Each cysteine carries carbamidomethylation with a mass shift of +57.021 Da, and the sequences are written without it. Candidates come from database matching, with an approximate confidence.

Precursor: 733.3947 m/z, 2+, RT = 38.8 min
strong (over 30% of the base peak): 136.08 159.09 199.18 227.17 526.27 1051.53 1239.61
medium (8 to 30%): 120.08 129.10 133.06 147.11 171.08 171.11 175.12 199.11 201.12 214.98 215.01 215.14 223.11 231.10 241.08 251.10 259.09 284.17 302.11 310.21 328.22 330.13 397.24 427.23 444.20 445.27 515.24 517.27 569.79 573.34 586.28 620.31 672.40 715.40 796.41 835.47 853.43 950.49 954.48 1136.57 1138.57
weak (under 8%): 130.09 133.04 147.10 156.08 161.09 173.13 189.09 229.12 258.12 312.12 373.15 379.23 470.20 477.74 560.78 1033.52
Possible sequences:
1) LITSPTGPLAACHK (low)
2) LLTSPTGPLAACHK (low)
Neutral mass: 1464.775 Da
Fragment assignments (first sequence): 147.11 -> y1 +K | 284.17 -> y2 +H | 444.20 -> y3 +C | 515.24 -> y4 +A | 586.28 -> y5 +A | 796.41 -> y7 +PL | 853.43 -> y8 +G | 954.48 -> y9 +T | 477.74 -> y9 2+ | 1051.53 -> y10 +P | 526.27 -> y10 2+ | 1138.57 -> y11 +S | 569.79 -> y11 2+ | 1239.61 -> y12 +T | 620.31 -> y12 2+ | 227.17 -> b2 +LI | 328.22 -> b3 +T | 129.10 -> y1-H2O | 130.09 -> y1-NH3 | 1033.52 -> y10-H2O | 517.27 -> y10-H2O 2+ | 560.78 -> y11-H2O 2+ | 310.21 -> b3-H2O | 397.24 -> b4-H2O | 199.18 -> a2 | 161.09 -> int. TS-CO | 171.08 -> int. TS-H2O | 171.11 -> int. PT-CO | 189.09 -> int. TS | 199.11 -> int. PT | 215.14 -> int. IT | 133.04 -> imm. C(cam)

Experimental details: The analysed material came from Mus musculus. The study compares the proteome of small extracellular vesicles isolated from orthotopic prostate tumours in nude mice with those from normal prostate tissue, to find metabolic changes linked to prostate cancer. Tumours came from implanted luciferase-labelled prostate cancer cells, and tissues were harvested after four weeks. Experimental condition: material: prostate tissue small extracellular vesicles; extract: ultracentrifugation with iodixanol density cushion. Digestion was done with trypsin. Spectra were acquired by HCD fragmentation; the instrument was Q Exactive HF.